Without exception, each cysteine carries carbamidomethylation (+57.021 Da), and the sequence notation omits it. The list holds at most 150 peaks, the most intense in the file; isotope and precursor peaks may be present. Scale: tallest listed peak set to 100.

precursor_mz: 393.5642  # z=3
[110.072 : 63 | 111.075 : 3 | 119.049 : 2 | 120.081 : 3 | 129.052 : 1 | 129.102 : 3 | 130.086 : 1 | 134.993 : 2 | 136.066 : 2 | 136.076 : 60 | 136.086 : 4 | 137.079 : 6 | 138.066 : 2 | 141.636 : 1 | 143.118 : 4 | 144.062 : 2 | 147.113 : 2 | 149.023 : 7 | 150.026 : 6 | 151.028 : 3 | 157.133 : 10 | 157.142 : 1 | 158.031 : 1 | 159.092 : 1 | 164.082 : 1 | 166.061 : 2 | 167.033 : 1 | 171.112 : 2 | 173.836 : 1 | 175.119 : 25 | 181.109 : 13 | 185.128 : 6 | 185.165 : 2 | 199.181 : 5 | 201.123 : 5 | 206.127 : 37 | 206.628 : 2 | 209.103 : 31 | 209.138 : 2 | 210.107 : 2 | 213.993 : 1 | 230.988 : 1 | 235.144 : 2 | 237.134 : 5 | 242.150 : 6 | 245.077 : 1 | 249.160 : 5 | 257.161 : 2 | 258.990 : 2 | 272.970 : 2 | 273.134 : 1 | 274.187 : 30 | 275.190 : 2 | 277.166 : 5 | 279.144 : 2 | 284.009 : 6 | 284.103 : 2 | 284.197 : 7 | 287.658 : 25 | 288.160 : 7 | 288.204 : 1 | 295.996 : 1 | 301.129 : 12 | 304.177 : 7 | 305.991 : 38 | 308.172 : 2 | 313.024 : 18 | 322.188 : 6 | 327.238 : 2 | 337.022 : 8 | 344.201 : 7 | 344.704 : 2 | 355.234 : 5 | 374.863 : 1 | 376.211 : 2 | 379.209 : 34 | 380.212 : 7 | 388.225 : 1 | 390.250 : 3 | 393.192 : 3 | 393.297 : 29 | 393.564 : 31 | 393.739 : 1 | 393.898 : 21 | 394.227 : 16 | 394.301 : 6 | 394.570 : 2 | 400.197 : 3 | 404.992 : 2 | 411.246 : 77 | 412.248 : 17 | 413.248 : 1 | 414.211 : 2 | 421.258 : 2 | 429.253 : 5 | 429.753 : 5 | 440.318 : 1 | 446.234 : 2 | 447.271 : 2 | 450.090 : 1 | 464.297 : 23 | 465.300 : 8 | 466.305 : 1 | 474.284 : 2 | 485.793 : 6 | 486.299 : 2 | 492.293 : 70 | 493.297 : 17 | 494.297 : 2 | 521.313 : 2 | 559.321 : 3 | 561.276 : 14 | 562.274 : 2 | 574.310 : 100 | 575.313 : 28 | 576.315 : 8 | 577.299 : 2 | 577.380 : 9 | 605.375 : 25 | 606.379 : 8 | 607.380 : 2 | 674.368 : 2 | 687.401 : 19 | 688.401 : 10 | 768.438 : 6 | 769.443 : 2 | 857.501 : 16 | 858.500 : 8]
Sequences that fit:
* HALGLLYHVR - near certain
Formula: C55H87N17O12
Theoretical neutral mass: 1177.6720 Da
Mass error: -1.1 ppm
Protein's organism: Homo sapiens
Precursor neutral mass: 1177.671 Da
Peaks accounted for: 110.07 immonium H, 111.08 immonium H 13C, 136.08 immonium Y, 137.08 immonium Y 13C, 143.12 internal LG-CO, 157.13 internal AL-CO, 171.11 internal LG, 175.12 y1, 181.11 a2, 185.13 internal AL, 206.13 y3(2+), 206.63 y3(2+) 13C, 209.10 b2, 209.14 internal HV-CO, 210.11 b2 13C, 237.13 internal HV, 242.15 internal ALG, 257.16 y2-NH3, 273.13 internal YH-CO, 274.19 y2, 275.19 y2 13C, 279.14 y4-NH3(2+), 284.20 internal LGL, 287.66 y4(2+), 288.16 y4(2+) 13C, 301.13 internal YH, 304.18 b3-H2O, 322.19 b3, 344.20 y5(2+), 344.70 y5(2+) 13C, 355.23 internal ALGL, 379.21 b4, 380.21 b4 13C, 393.56 prec(3+), 393.90 prec(3+) 13C, 400.20 internal YHV, 411.25 y3, 412.25 y3 13C, 413.25 y3 13C2, 414.21 internal LYH, 429.25 y7(2+), 429.75 y7(2+) 13C, 464.30 a5, 465.30 a5 13C, 466.31 a5 13C2, 474.28 b5-H2O, 485.79 y8(2+), 486.30 y8(2+) 13C, 492.29 b5, 493.30 b5 13C, 494.30 b5 13C2, 521.31 y9(2+), 574.31 y4, 575.31 y4 13C, 576.32 y4 13C2, 577.38 a6, 605.38 b6, 606.38 b6 13C, 607.38 b6 13C2, 768.44 b7, 769.44 b7 13C, 857.50 y7, 858.50 y7 13C

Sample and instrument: Species of origin: Homo sapiens. Fragment ions were generated by HCD.